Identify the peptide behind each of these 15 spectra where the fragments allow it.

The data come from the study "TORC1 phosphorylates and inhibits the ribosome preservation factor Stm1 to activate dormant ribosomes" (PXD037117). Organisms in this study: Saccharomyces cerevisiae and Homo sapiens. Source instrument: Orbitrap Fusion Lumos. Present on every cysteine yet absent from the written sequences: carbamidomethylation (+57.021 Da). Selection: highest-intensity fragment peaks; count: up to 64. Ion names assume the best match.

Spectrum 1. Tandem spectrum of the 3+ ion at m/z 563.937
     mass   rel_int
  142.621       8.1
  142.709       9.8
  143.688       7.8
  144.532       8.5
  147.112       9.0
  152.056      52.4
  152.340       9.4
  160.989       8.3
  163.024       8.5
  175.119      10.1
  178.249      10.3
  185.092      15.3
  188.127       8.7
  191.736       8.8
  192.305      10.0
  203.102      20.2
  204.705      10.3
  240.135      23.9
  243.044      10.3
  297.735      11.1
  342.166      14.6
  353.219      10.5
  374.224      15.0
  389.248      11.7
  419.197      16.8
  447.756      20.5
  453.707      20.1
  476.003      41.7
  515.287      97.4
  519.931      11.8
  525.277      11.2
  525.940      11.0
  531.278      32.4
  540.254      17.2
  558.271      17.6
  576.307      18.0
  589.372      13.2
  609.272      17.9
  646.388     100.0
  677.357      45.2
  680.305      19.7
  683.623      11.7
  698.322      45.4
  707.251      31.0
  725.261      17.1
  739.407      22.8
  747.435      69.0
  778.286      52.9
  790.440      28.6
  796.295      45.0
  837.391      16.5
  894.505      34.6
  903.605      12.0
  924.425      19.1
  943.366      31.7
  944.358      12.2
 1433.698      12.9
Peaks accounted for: 147.112 [y1] | 389.248 [y3] | 589.372 [y5] | 646.388 [y6] | 747.435 [y7] | 374.224 [y7^2+] | 894.505 [y8] | 447.756 [y8^2+] | 725.261 [b6] | 796.295 [b7] | 943.366 [b8] | 540.254 [b5-H3PO4] | 707.251 [b6-H2O] | 698.322 [b7-H3PO4] | 778.286 [b7-H2O] | 531.278 [precursor-H3PO4^3+] | 944.358 [b8 iso1]
Leading candidate: RANS[Phospho]ESAFTGSLNKK
Confidence: 0.90
Alternative assignments: RANSES[Phospho]AFTGSLNKK 0.05

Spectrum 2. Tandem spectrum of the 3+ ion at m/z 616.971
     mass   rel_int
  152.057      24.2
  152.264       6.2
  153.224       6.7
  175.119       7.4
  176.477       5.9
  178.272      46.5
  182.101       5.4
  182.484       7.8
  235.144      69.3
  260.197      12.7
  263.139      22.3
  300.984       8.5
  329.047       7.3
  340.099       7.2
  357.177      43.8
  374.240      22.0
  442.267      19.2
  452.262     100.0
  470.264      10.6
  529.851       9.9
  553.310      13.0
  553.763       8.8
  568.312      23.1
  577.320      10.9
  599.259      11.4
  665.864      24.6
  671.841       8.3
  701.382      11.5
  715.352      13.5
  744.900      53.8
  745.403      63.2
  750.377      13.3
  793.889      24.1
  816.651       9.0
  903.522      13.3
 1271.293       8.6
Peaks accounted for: no assignments
Leading candidate: unassigned

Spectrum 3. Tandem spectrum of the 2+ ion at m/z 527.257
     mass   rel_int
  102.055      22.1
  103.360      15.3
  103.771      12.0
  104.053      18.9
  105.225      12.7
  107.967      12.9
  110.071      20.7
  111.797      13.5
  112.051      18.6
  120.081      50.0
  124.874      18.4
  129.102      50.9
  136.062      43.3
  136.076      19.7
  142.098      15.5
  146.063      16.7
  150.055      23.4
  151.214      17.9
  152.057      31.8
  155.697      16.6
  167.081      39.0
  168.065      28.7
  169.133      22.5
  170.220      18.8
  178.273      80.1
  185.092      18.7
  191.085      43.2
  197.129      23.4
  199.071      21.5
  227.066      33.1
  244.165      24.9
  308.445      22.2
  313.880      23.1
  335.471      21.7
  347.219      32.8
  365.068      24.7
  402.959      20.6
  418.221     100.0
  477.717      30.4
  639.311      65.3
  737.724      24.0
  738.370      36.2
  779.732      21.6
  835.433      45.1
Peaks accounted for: 244.165 [y2] | 639.311 [y5] | 738.370 [y6] | 835.433 [y7] | 418.221 [y7^2+] | 129.102 [y1-H2O] | 191.085 [a2] | 104.053 [imm. M]
Leading candidate: MSPVLTT[Phospho]PK
Confidence: 0.85
Alternative assignments: MSPVLT[Phospho]TPK 0.10

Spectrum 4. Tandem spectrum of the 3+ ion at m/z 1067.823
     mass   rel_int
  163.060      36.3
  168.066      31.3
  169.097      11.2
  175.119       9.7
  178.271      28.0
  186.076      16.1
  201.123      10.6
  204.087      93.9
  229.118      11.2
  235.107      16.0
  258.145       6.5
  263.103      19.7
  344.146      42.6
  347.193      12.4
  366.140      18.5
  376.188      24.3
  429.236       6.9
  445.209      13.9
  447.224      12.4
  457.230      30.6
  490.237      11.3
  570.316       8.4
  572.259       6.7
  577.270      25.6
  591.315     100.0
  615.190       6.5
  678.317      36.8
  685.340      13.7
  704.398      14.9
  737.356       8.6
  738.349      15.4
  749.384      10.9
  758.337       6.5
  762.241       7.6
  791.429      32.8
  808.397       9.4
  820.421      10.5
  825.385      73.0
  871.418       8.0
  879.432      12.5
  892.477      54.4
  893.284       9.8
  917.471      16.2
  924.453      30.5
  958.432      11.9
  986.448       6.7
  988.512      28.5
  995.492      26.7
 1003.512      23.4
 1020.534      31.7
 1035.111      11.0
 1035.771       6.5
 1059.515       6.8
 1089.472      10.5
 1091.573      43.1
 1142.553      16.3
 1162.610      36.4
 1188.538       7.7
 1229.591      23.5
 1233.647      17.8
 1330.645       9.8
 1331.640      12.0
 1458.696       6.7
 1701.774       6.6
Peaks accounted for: 347.193 [y3] | 591.315 [y5] | 704.398 [y6] | 791.429 [y7] | 892.477 [y8] | 1020.534 [y9] | 1091.573 [y10] | 1162.610 [y11] | 1233.647 [y12] | 229.118 [b2] | 344.146 [b3] | 457.230 [b4] | 570.316 [b5] | 685.340 [b6] | 871.418 [b7] | 986.448 [b8] | 258.145 [y2-H2O] | 1003.512 [y9-NH3] | 1059.515 [y21-H3PO4^2+] | 201.123 [a2] | 429.236 [a4] | 445.209 [internal-PFAE]
Leading candidate: IDDLLDWDGPKS[Phospho]DTDTTAAAQTSLPFAEK
Confidence: 0.40
Alternative assignments: IDDLLDWDGPKSDTDT[Phospho]TAAAQTSLPFAEK 0.25; IDDLLDWDGPKSDT[Phospho]DTTAAAQTSLPFAEK 0.20; IDDLLDWDGPKSDTDTT[Phospho]AAAQTSLPFAEK 0.10

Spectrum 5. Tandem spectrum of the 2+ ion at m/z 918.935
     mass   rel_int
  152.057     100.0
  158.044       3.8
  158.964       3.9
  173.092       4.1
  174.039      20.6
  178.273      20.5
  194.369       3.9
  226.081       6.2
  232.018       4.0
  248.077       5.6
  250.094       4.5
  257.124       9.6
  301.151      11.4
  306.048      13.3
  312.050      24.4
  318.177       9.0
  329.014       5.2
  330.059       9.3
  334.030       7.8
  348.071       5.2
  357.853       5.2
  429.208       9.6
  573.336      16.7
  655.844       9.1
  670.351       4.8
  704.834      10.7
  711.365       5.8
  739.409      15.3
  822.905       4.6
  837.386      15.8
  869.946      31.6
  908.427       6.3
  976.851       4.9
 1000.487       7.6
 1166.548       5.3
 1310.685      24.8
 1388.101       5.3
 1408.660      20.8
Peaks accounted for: no assignments
Leading candidate: no reliable match

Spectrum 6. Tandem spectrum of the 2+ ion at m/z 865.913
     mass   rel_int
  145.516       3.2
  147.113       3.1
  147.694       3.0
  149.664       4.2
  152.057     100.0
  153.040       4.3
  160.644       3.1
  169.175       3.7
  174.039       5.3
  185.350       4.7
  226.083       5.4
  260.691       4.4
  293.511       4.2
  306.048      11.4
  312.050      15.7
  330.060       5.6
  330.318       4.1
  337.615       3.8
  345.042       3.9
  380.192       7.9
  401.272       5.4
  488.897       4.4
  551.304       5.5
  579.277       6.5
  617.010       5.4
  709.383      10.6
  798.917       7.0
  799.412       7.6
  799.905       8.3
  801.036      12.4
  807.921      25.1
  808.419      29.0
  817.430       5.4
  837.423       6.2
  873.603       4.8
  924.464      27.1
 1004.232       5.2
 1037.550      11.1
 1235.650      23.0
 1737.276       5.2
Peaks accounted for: no assignments
Leading candidate: not identified

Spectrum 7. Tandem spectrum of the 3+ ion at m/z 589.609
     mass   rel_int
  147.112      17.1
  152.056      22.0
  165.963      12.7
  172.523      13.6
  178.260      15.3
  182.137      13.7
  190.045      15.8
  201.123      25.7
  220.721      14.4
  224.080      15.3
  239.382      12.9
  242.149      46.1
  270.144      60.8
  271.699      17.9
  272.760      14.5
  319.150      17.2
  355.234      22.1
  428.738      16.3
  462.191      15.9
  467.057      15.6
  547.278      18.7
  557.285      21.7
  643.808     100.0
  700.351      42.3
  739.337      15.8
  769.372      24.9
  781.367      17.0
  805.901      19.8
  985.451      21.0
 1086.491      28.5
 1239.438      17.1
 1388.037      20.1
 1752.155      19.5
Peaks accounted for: no assignments
Leading candidate: no peptide assigned

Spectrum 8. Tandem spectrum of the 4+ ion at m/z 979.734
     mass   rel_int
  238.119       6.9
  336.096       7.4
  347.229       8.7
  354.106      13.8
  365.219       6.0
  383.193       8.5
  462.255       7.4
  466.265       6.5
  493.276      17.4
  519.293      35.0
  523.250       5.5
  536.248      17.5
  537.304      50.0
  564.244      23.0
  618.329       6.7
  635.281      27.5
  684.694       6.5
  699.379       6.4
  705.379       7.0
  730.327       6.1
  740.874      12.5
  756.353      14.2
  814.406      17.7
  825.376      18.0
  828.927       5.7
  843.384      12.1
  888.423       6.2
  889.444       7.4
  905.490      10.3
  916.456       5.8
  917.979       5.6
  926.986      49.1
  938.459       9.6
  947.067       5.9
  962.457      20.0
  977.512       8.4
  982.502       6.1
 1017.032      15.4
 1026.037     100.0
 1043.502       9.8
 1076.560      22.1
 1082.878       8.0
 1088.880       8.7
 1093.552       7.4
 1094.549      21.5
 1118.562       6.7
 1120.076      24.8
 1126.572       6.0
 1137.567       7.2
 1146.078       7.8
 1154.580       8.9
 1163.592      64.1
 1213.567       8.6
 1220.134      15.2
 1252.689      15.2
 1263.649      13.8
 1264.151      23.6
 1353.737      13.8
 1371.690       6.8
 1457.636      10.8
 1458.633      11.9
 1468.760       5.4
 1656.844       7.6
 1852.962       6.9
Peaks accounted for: 347.229 [y3] | 462.255 [y4] | 705.379 [y6] | 905.490 [y8] | 1252.689 [y11] | 1353.737 [y12] | 1468.760 [y13] | 1656.844 [y15] | 828.927 [y15^2+] | 1852.962 [y17] | 926.986 [y17^2+] | 618.329 [y17^3+] | 977.512 [y18^2+] | 1026.037 [y19^2+] | 1076.560 [y20^2+] | 1120.076 [y21^2+] | 1163.592 [y22^2+] | 1220.134 [y23^2+] | 1263.649 [y24^2+] | 1094.549 [y32^3+] | 354.106 [b3] | 564.244 [b5] | 635.281 [b6] | 888.423 [b9] | 917.979 [y17-H2O^2+] | 1017.032 [y19-H2O^2+] | 1154.580 [y22-H2O^2+] | 336.096 [b3-H2O] | 466.265 [b5-H3PO4] | 537.304 [b6-H3PO4] | 536.248 [a5] | 383.193 [internal-PGVE] | 1264.151 [y24^2+ iso1]
Leading candidate: ATT[Phospho]PIAPGVESASQSISSTPTPVSTDTPLHTVKDDSIK
Confidence: 0.75
Alternative assignments: AT[Phospho]TPIAPGVESASQSISSTPTPVSTDTPLHTVKDDSIK 0.25

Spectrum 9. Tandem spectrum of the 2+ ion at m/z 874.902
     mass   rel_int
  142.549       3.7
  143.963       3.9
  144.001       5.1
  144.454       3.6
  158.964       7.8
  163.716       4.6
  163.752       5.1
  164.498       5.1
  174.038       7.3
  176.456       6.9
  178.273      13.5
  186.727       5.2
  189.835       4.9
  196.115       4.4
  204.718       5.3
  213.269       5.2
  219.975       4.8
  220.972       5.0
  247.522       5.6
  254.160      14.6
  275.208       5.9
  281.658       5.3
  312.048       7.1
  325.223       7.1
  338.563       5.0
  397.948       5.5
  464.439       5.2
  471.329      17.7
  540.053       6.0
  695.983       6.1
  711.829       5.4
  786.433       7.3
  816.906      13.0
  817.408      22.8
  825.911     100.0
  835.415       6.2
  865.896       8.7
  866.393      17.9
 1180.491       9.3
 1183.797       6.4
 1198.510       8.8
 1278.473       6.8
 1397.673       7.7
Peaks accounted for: no assignments
Leading candidate: unassigned

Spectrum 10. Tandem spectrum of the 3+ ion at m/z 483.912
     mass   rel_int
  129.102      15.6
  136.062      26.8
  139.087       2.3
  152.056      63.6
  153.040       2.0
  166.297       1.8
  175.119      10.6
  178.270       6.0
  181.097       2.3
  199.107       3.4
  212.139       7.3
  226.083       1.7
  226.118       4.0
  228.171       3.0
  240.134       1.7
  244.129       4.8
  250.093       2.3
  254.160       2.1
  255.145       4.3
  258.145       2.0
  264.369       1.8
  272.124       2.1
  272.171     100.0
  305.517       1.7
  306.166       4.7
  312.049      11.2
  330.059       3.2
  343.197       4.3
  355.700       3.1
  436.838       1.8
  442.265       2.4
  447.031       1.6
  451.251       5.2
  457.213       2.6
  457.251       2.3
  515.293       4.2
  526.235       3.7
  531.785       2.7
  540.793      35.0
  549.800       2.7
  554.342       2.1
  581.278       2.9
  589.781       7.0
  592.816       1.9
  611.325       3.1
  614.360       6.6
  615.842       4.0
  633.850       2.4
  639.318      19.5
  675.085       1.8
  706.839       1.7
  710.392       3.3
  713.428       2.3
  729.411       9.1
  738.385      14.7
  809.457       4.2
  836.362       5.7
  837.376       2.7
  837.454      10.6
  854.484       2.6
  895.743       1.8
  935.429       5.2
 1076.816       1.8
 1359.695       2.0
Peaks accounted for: 175.119 [y1] | 272.171 [y2] | 515.293 [y4] | 258.145 [y4^2+] | 614.360 [y5] | 713.428 [y6] | 457.213 [b4] | 836.362 [b7] | 935.429 [b8] | 589.781 [b10^2+] | 254.160 [y2-H2O] | 255.145 [y2-NH3] | 526.235 [b5-H3PO4] | 639.318 [b6-H3PO4] | 738.385 [b7-H3PO4] | 837.454 [b8-H3PO4] | 540.793 [b10-H3PO4^2+] | 451.251 [precursor-H3PO4^3+] | 228.171 [internal-VK] | 244.129 [internal-KD] | 343.197 [internal-VKD] | 442.265 [internal-VVKD] | 837.376 [b7 iso1]
Leading candidate: ANRDS[Phospho]IVVKDPR
Confidence: 0.99

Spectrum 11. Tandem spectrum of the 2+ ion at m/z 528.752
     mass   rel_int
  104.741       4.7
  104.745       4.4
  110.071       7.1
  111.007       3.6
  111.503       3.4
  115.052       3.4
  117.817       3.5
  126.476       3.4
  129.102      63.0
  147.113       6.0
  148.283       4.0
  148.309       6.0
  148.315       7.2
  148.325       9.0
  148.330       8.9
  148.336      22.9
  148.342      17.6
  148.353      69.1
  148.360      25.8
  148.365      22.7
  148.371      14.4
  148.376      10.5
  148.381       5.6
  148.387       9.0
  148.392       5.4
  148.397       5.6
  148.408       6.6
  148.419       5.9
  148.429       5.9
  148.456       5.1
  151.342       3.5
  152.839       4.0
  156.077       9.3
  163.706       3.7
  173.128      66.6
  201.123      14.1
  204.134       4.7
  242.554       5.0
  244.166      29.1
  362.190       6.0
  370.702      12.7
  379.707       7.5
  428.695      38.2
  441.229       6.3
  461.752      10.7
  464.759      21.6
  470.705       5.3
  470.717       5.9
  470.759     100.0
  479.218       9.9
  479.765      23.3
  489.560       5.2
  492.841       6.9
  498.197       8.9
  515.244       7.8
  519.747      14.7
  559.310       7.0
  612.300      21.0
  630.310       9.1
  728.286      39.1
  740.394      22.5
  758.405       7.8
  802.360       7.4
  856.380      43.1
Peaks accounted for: 147.113 [y1] | 244.166 [y2] | 498.197 [y4] | 728.286 [y6] | 856.380 [y7] | 428.695 [y7^2+] | 201.123 [b2] | 559.310 [b5] | 129.102 [y1-H2O] | 630.310 [y6-H3PO4] | 758.405 [y7-H3PO4] | 379.707 [y7-H3PO4^2+] | 173.128 [a2] | 479.765 [precursor-H3PO4^2+] | 519.747 [precursor-H2O^2+]
Leading candidate: SIKTESS[Phospho]PK
Confidence: 0.50
Alternative assignments: SIKTES[Phospho]SPK 0.45

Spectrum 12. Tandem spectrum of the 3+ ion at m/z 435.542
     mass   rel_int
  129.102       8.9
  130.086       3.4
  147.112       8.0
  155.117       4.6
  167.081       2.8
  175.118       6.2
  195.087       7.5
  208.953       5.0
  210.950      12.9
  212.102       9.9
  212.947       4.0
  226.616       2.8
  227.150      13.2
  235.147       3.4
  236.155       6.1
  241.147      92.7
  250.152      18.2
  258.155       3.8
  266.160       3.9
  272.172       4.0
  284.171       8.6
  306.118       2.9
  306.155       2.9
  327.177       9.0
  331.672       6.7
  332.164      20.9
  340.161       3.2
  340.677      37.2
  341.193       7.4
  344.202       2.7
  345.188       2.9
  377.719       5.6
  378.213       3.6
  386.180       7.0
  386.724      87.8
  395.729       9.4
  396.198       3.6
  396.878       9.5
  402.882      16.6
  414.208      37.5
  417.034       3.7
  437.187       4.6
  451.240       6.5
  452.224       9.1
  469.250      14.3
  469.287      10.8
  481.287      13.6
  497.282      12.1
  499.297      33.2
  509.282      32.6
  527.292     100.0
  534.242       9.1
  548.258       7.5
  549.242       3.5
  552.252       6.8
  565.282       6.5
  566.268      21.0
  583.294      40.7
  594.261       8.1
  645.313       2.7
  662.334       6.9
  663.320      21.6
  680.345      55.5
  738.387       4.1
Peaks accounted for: 147.112 [y1] | 284.171 [y2] | 341.193 [y3] | 469.250 [y4] | 583.294 [y5] | 680.345 [y6] | 340.677 [y6^2+] | 258.155 [b2] | 345.188 [b3] | 129.102 [y1-H2O] | 130.086 [y1-NH3] | 266.160 [y2-H2O] | 451.240 [y4-H2O] | 452.224 [y4-NH3] | 226.616 [y4-NH3^2+] | 566.268 [y5-NH3] | 663.320 [y6-NH3] | 332.164 [y6-NH3^2+] | 327.177 [b3-H2O] | 414.208 [b4-H3PO4] | 527.292 [b5-H3PO4] | 738.387 [b7-H3PO4] | 402.882 [precursor-H3PO4^3+] | 195.087 [internal-GH] | 212.102 [internal-PN] | 340.161 [internal-PNQ] | 437.187 [internal-NQGH] | 534.242 [internal-PNQGH]
Leading candidate: RTSS[Phospho]LPNQGHK
Confidence: 0.85
Alternative assignments: RTS[Phospho]SLPNQGHK 0.10

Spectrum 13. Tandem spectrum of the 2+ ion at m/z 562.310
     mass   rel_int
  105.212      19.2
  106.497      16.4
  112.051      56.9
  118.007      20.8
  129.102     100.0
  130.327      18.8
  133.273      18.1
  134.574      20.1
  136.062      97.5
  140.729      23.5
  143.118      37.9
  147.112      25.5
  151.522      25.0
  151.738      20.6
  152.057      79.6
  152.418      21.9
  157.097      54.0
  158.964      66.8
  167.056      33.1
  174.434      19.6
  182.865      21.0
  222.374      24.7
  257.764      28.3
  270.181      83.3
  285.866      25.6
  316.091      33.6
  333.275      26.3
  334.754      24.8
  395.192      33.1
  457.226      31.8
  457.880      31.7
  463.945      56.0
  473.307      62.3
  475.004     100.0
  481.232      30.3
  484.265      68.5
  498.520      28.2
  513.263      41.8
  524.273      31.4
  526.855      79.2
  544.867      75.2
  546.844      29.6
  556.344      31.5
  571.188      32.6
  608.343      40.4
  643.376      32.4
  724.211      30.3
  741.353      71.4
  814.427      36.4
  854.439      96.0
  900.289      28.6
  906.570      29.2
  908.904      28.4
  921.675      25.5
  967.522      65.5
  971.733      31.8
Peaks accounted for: 147.112 [y1] | 473.307 [y4] | 741.353 [y6] | 854.439 [y7] | 967.522 [y8] | 484.265 [y8^2+] | 157.097 [b2] | 270.181 [b3] | 556.344 [y5-H3PO4] | 643.376 [y6-H3PO4] | 129.102 [a2]
Leading candidate: GVLLST[Phospho]PTKK
Confidence: 0.90
Alternative assignments: GVLLS[Phospho]TPTKK 0.05

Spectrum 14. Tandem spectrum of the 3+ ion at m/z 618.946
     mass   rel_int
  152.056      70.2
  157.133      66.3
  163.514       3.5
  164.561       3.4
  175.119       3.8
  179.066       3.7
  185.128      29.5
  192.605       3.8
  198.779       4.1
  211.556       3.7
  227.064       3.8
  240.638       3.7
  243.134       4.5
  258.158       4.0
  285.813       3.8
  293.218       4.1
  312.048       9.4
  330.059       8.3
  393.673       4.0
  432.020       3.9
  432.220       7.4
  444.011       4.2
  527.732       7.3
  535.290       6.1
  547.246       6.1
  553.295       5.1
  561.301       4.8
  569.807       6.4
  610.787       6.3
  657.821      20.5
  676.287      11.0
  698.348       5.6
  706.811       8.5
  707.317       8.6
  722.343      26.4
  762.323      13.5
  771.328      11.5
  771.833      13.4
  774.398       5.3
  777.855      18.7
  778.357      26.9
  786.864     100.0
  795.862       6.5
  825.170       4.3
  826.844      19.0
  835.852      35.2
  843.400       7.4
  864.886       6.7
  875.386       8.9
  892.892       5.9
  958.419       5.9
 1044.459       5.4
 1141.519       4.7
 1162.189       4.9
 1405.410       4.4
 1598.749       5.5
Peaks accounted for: 175.119 [y1] | 432.220 [y3] | 547.246 [y4] | 676.287 [y5] | 875.386 [y7] | 706.811 [y11^2+] | 771.328 [y12^2+] | 835.852 [y13^2+] | 185.128 [b2] | 393.673 [y6-H2O^2+] | 958.419 [y8-H3PO4] | 657.821 [y11-H3PO4^2+] | 722.343 [y12-H3PO4^2+] | 762.323 [y12-H2O^2+] | 786.864 [y13-H3PO4^2+] | 826.844 [y13-H2O^2+] | 843.400 [y14-H3PO4^2+] | 157.133 [a2] | 243.134 [internal-LE] | 707.317 [y11^2+ iso1] | 771.833 [y12^2+ iso1]
Leading candidate: ALEESRIT[Phospho]AQEDEQR
Confidence: 0.90
Alternative assignments: ALEES[Phospho]RITAQEDEQR 0.10

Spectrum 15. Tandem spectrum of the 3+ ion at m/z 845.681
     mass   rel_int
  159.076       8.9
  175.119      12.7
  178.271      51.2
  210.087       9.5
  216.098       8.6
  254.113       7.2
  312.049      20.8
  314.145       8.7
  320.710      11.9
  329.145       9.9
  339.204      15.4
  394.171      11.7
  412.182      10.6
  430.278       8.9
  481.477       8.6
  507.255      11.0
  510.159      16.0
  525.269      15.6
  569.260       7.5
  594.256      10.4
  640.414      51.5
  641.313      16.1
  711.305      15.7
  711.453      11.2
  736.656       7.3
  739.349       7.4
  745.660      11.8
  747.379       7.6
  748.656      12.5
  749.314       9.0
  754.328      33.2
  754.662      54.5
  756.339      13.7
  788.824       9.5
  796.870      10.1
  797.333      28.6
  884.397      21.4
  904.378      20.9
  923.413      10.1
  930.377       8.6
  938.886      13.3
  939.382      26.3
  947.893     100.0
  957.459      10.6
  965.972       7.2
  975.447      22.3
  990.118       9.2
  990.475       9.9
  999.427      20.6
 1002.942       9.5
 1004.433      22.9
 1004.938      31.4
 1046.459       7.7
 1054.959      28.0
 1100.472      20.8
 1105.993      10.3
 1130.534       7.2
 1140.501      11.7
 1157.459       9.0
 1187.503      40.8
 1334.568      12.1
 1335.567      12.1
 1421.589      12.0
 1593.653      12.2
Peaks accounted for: 175.119 [y1] | 641.313 [y5] | 756.339 [y6] | 884.397 [y7] | 1100.472 [y9] | 1187.503 [y10] | 594.256 [y10^2+] | 1334.568 [y11] | 711.305 [y12^2+] | 1593.653 [y14] | 797.333 [y14^2+] | 904.378 [y16^2+] | 947.893 [y17^2+] | 1004.433 [y18^2+] | 1054.959 [y19^2+] | 159.076 [b2] | 788.824 [y14-NH3^2+] | 938.886 [y17-H2O^2+] | 939.382 [y17-NH3^2+] | 329.145 [b4-H3PO4] | 510.159 [b5-H2O] | 216.098 [internal-NT] | 1004.938 [y18^2+ iso1] | 1335.567 [y11 iso1]
Leading candidate: ASS[Phospho]TTISDVGDSFSTDQDNTNHR
Confidence: 0.70
Alternative assignments: AS[Phospho]STTISDVGDSFSTDQDNTNHR 0.15; ASST[Phospho]TISDVGDSFSTDQDNTNHR 0.10